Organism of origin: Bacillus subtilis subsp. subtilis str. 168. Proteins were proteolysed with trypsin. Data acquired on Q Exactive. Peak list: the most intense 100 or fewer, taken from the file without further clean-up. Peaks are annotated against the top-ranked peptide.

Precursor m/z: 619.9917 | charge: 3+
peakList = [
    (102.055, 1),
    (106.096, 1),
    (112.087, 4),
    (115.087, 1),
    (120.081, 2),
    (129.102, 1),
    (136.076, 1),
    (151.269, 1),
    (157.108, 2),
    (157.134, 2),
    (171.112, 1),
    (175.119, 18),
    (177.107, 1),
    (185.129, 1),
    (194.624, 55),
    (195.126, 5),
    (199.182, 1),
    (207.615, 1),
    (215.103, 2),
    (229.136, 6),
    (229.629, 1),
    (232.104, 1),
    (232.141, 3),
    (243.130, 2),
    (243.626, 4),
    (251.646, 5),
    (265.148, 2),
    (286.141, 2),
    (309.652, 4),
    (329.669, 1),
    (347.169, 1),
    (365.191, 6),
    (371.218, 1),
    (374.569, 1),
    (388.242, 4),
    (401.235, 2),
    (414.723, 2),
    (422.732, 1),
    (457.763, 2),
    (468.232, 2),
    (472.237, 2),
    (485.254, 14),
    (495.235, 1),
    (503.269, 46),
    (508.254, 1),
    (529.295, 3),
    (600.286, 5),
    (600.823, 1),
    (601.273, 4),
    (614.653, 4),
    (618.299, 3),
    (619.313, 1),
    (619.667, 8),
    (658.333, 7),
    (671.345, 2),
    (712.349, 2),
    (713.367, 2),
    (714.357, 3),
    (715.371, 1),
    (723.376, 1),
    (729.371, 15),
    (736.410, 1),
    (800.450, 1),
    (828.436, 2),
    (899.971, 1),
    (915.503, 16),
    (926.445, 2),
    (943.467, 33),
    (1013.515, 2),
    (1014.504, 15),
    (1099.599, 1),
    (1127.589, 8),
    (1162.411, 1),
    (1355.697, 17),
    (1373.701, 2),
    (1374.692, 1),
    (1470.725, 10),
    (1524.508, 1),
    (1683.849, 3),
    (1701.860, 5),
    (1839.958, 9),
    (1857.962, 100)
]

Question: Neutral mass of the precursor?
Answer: Multiplying (m/z − 1.00728) by 3 gives a neutral mass of 1856.953 Da.

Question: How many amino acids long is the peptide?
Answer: 16 amino acid residues.

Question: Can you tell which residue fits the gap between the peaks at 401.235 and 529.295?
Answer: The spacing of 128.060 matches glutamine (Q), whose residue mass is 128.059.

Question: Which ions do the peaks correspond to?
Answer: imm. E 102.055 | imm. R-NH3 112.087 | y1-H2O 157.108 | internal AL-CO 157.134 | internal AV 171.112 | y1 175.119 | internal AL 185.129 | y3(2+) 194.624 | y3(2+) isotope 195.126 | internal VD 215.103 | y4-NH3(2+) 243.626 | b4(2+) 265.148 | internal AVD 286.141 | y5(2+) 309.652 | b5(2+) 329.669 | b6(2+) 365.191 | y3-NH3 371.218 | y3 388.242 | b3 401.235 | b7(2+) 414.723 | y7(2+) 422.732 | b8(2+) 472.237 | y4 503.269 | b4 529.295 | y5-H2O 600.286 | y11(2+) 600.823 | y5-NH3 601.273 | y5 618.299 | b5 658.333 | b6-NH3 712.349 | y6-H2O 713.367 | y6-NH3 714.357 | b6 729.371 | a7 800.450 | b7 828.436 | y8 915.503 | b8-NH3 926.445 | b8 943.467 | b9 1014.504 | a10 1099.599 | b10 1127.589 | b12 1355.697 | b13 1470.725 | b15 1683.849 | y15 1701.860 | p 1857.962

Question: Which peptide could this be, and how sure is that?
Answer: RMLQEAVDALIDN[+0.9840]GRR
Confidence in the match: secure
Could also be: none

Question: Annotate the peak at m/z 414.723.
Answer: Identity of m/z 414.723: b7(2+) - the first 7 residues (RMLQEAV), charge 2+.

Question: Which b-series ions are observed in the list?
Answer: b3, b4, b5, b6, b7, b8, b9, b10, b12, b13 and b15.